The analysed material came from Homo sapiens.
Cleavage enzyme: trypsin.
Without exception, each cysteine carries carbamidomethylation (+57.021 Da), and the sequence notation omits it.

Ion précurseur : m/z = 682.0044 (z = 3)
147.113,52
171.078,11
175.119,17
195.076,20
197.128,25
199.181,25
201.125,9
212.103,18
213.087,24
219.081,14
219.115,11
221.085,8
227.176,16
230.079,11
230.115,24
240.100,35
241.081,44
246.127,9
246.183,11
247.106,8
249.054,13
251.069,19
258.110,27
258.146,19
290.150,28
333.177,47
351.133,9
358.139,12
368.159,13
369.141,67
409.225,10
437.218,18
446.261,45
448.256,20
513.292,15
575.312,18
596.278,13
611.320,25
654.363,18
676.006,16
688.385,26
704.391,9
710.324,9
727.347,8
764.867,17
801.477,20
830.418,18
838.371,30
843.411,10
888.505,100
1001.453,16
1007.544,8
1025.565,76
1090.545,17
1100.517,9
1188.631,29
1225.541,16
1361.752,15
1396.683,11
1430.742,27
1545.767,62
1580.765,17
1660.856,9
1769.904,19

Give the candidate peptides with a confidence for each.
{"QEQIDNQYHSLLELGEK": "99%"}

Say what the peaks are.
y1 = 147.113, internal LL-CO = 199.181, internal SL = 201.125, internal LL = 227.176, internal DN = 230.079, a2 = 230.115, b2-H2O = 240.100, b2-NH3 = 241.081, b2 = 258.110, y2-H2O = 258.146, y3 = 333.177, internal DNQ = 358.139, b3-H2O = 368.159, b3-NH3 = 369.141, y4 = 446.261, y9²⁺ = 513.292, y5 = 575.312, b5-H2O = 596.278, precursor-H2O³⁺ = 676.006, y6 = 688.385, b6-H2O = 710.324, y13-NH3²⁺ = 764.867, y7 = 801.477, b7-H2O = 838.371, y8 = 888.505, y9-H2O = 1007.544, y9 = 1025.565, y10 = 1188.631, b10-H2O = 1225.541, y12 = 1430.742, y13 = 1545.767, b13-H2O = 1580.765, y15-NH3 = 1769.904

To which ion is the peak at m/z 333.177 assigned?
m/z 333.177 = y3; the last 3 residues (GEK), charge 1+.

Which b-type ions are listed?
b2.